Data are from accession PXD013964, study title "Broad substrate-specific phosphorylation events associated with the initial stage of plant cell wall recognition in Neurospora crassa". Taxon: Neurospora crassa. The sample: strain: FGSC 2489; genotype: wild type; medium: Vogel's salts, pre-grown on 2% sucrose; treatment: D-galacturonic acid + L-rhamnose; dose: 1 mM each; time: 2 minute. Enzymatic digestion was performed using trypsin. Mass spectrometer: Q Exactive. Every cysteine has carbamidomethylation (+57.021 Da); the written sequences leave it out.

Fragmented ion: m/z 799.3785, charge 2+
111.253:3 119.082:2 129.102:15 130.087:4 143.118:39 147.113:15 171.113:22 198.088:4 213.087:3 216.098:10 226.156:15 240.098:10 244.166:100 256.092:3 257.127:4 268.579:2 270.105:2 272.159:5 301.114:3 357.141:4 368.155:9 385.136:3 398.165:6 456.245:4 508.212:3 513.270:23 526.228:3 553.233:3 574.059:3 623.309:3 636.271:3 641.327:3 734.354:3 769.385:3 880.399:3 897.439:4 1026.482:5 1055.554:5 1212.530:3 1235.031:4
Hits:
#1 AVTNGEEQQQGPDPK (very high)
Molecular formula: C65H104N20O27
Theoretical neutral mass: 1596.7380 Da
Precursor mass error: +2.8 ppm
Protein match: Pescadillo homolog (nop7, Q7SFC2)
Location: 286-300
Species: Neurospora crassa
Measured neutral mass: 1596.742 Da
Identified fragments:
111.253 3 unassigned
119.082 2 unassigned
129.102 15 y1-H2O
130.087 4 y1-NH3
143.118 39 a2
147.113 15 y1
171.113 22 b2
198.088 4 TN-H2O internal
213.087 3 PD internal
216.098 10 TN internal
226.156 15 y2-H2O
240.098 10 unassigned
244.166 100 y2
256.092 3 unassigned
257.127 4 QQ internal
268.579 2 unassigned
270.105 2 unassigned
272.159 5 b3
301.114 3 NGE internal
357.141 4 unassigned
368.155 9 unassigned
385.136 3 unassigned
398.165 6 QGPD internal
456.245 4 y4
508.212 3 unassigned
513.270 23 y5
526.228 3 unassigned
553.233 3 unassigned
574.059 3 unassigned
623.309 3 y6-H2O
636.271 3 unassigned
641.327 3 y6
734.354 3 unassigned
769.385 3 y7
880.399 3 unassigned
897.439 4 y8
1026.482 5 y9
1055.554 5 unassigned
1212.530 3 unassigned
1235.031 4 unassigned